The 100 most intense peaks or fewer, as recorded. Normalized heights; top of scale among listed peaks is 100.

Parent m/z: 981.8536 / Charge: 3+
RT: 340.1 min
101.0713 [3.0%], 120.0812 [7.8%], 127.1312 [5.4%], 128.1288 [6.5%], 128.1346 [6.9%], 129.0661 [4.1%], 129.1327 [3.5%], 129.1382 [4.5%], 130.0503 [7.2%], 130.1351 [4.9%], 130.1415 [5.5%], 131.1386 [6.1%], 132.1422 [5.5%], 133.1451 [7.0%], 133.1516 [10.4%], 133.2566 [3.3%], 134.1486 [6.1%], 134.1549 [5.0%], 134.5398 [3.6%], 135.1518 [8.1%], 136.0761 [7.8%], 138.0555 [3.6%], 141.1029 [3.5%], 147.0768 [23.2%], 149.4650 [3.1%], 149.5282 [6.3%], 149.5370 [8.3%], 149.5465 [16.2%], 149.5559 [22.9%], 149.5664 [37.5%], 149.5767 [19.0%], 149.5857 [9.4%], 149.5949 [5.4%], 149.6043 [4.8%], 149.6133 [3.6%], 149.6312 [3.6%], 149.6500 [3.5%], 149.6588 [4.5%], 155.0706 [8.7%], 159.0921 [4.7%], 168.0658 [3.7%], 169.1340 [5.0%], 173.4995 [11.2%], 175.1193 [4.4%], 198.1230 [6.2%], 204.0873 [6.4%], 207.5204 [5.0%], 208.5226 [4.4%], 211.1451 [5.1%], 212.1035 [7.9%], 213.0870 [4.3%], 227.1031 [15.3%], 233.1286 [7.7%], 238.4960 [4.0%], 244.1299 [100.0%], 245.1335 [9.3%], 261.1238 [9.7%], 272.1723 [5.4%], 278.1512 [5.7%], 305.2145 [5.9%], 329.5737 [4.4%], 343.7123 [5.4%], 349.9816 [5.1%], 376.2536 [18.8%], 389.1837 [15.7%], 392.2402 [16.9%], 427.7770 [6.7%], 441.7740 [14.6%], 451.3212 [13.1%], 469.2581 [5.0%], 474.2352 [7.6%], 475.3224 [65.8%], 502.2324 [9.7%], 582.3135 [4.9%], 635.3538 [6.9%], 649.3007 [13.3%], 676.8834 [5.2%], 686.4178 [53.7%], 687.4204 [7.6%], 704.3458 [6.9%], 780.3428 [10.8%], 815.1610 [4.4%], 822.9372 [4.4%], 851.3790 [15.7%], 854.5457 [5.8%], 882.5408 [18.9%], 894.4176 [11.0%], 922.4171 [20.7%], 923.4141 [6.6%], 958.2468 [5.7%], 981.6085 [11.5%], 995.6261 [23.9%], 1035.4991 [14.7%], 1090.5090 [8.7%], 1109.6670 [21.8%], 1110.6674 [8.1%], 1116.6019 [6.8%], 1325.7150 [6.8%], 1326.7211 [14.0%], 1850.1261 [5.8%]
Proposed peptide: [+304.2071]-AVPNPVINPYQPAPPSGYFMAAIPQ
Confidence: 0.90
Elemental formula: C132[13C]7H208N30[15N]2O36S; Theoretical neutral mass: 2942.5325 Da; Mass error: +2.2 ppm; Matched intensity: 50%; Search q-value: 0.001; Protein match: Polyadenylate-binding protein 1 (Pabpc1, P29341); Location: 391-415; Species: Mus musculus; Neutral mass: 2942.539 Da
Matched peaks: 101.07 [Q immonium]; 120.08 [F immonium]; 127.13 [reporter]; 128.13 [reporter]; 128.13 [reporter]; 129.07 [y1-H2O]; 129.13 [reporter]; 129.14 [reporter]; 130.14 [reporter]; 130.14 [reporter]; 131.14 [reporter]; 132.14 [reporter]; 133.15 [reporter]; 133.15 [reporter]; 134.15 [reporter]; 134.15 [reporter]; 135.15 [reporter]; 136.08 [Y immonium]; 147.08 [y1]; 227.10 [y2-NH3]; 244.13 [y2]; 245.13 [y2+i]; 305.21 [cleaved tag]; 376.25 [b1]; 389.18 [internal PYQ]; 475.32 [b2]; 502.23 [internal PPSGY]; 635.35 [internal PNPVIN]; 649.30 [internal PPSGYF]; 686.42 [b4]; 687.42 [b4+i]; 854.55 [a6]; 882.54 [b6]; 995.63 [b7]; 1109.67 [b8]; 1110.67 [b8+i]

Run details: This one is from Mus musculus. Digestion: trypsin. Fragmentation: HCD; instrument: Orbitrap Fusion.